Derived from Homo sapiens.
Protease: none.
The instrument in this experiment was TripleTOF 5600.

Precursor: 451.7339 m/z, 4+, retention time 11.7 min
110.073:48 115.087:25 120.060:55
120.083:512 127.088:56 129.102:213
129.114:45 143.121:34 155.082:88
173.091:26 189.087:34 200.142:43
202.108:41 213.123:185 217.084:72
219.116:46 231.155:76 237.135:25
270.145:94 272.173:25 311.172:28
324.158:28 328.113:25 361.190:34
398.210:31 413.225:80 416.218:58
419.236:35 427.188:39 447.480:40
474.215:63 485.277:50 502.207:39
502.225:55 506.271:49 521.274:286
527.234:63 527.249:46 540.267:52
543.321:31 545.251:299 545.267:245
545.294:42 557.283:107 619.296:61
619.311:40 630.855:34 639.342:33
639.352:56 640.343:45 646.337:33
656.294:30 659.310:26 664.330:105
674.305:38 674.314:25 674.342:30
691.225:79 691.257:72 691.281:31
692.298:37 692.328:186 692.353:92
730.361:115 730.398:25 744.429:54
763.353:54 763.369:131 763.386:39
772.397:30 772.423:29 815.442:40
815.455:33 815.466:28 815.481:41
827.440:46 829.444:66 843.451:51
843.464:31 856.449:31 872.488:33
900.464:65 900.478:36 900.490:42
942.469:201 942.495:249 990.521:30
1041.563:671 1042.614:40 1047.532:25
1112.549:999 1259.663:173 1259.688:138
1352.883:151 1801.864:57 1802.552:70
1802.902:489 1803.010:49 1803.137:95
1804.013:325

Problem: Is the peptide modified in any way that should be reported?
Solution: No modifications to list.

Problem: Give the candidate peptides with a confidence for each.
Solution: AKSEEFAVCRDGKIGPP 0.99

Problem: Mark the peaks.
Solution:
  120.083 imm F
  129.114 imm R
  200.142 b2
  213.123 y2
  270.145 y3
  398.210 b4-H2O
  416.218 b4
  447.480 prec-NH3^4
  474.215 b9-H2O^2
  521.274 y10^2
  527.249 b5-H2O
  545.251 b5
  664.330 a6
  674.314 b6-H2O
  692.328 b6
  763.369 b7
  942.495 y9
  1041.563 y10
  1259.663 y12

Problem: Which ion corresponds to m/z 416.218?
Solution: m/z 416.218 corresponds to b4, i.e. the first 4 residues (AKSE), charge 1+.